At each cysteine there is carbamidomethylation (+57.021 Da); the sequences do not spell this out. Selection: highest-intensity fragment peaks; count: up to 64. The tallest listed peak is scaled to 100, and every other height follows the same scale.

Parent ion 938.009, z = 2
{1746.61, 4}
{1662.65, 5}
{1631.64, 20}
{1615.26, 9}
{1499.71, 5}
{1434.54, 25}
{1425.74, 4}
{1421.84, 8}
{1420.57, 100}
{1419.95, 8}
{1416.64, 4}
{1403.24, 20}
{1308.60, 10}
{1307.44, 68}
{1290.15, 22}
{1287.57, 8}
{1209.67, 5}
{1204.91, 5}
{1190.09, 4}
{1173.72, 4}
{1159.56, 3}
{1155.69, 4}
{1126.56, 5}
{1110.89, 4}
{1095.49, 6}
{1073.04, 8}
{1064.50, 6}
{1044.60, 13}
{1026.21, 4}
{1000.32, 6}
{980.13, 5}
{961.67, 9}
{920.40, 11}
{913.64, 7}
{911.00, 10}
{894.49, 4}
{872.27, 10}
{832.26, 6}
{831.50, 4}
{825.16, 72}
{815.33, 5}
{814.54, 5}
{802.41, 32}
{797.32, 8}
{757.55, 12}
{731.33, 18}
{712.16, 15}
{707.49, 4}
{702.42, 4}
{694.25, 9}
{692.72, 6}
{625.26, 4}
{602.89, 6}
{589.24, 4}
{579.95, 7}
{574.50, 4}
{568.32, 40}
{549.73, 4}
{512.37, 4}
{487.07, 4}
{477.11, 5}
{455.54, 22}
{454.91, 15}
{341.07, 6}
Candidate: IVDLFNEIEAYIPNPK, probability 0.90
Chemical formula: C88H135N19O26; Theoretical neutral mass: 1873.9826 Da; Source protein: Elongation factor Tu (tuf, A0A136WDQ3); Residues: 191-206; Organism: Anaerotignum neopropionicum; Measured neutral mass: 1874.003 Da
Peaks accounted for: 341.07 [y3-17] | 454.91 [y4] | 568.32 [y5] | 702.42 [b6] | 731.33 [y6] | 802.41 [y7] | 831.50 [b7] | 1044.60 [y9] | 1126.56 [b10-18] | 1155.69 [y10-18] | 1173.72 [y10] | 1287.57 [y11] | 1307.44 [b11] | 1308.60 [b11+i] | 1416.64 [y12-18] | 1420.57 [b12] | 1434.54 [y12] | 1499.71 [b13-18] | 1631.64 [b14] | 1662.65 [y14]

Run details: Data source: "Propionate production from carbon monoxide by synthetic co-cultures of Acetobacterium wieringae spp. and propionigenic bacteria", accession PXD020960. The study covers Acetobacterium wieringae and Anaerotignum neopropionicum DSM 3847. Sample details: strain: Acetobacterium wieringae strain JM + Anaerotignum neopropionicum DSM 3847; material: cell pellet; treatment: carbon monoxide with 20 mM acetate; medium: basal medium with 1 mM formate, 0.1 g/L yeast extract, 20 mM acetate, CO/N2/CO2 (50:30:20) headspace; time: day 15; extract: SDS lysate, in-gel trypsin digest; fraction: gel slice 2. Digestion: trypsin. Tandem mass spectra were obtained on LTQ Orbitrap by means of CID fragmentation. Low-resolution MS/MS; allow 0.5 m/z on fragment masses.